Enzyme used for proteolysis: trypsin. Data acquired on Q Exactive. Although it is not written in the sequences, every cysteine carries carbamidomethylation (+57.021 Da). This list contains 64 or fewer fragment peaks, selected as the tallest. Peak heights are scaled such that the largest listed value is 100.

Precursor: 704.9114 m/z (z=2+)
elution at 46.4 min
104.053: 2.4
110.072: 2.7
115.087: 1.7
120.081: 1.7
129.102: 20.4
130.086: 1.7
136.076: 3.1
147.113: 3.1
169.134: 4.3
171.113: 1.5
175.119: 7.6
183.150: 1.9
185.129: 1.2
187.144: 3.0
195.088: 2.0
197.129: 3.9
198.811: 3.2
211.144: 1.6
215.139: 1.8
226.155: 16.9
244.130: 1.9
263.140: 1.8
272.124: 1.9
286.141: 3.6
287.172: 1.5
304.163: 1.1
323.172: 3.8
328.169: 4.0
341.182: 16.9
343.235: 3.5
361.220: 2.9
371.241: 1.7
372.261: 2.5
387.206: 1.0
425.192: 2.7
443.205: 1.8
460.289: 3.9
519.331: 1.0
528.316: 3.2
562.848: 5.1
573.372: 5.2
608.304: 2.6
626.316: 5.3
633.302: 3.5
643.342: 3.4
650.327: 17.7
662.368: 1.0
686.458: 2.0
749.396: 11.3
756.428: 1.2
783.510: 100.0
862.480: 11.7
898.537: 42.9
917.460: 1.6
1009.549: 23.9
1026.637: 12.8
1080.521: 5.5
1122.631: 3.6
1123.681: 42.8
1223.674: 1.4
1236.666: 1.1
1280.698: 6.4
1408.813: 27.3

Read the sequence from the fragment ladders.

At charge 2+, a precursor m/z of 704.9114 gives a neutral mass of 1407.808 Da.

y ions in order from the C-terminus, measured from water plus a proton (19.018):
y1 175.119: +156.101 = R
y3 361.220: +186.101 = a gap, perhaps S + V
y4 460.289: +99.069 = V
y5 573.372: +113.083 = L/I
y6 686.458: +113.086 = L/I
y7 783.510: +97.052 = P
y8 898.537: +115.027 = D
y9 1026.637: +128.100 = K
y10 1123.681: +97.044 = P
What is left from the last y ion to MH+: 285.13 = a gap, perhaps E + R, or V + W

In the b series, reading runs from the N-terminus and begins at a proton (1.007):
b2 171.113: +170.106 = a gap, perhaps A + V, or G + L/I
b3 286.141: +115.028 = D
b? 626.316: +340.175 = an unresolved gap

That gives [gap 170.106]DPKDPLLV[gap 186.101]R; these steps do not settle the rest. L stands for leucine or isoleucine, which have the same mass.

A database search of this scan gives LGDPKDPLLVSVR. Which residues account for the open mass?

170.106 = LG (calculated 170.106)
186.101 = SV (calculated 186.100)
The whole peptide comes to 1407.809 Da, against 1407.808 measured.

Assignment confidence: very high
Peak identities: 783.510 = y7, 898.537 = y8, 1123.681 = y10, 1408.813 = precursor, 226.155 = int(PK), 341.182 = int(DPK), 1026.637 = y9, 175.119 = y1, 626.316 = b6, 573.372 = y5, 460.289 = y4, 286.141 = b3, 361.220 = y3, 608.304 = b6-H2O, 686.458 = y6, 244.130 = int(KD), 183.150 = int(PL-CO), 211.144 = int(PL), 171.113 = b2